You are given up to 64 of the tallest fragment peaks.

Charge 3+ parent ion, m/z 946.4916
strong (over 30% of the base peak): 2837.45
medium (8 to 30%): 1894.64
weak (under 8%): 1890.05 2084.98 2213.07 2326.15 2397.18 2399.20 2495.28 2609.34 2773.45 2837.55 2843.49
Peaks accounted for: 2084.98 (y19) | 2213.07 (y20 +K) | 2326.15 (y21 +I) | 2397.18 (y22 +A) | 2609.34 (y24 +LV) | 1890.05 (b18) | 2837.45 (prec)
Top candidate: VELVAIKPAGEPDKTDILFM[Oxidation]SFDASK - about even
Measured neutral mass: 2836.453 Da

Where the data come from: Cleaved with trypsin. Which instrument? timsTOF Pro.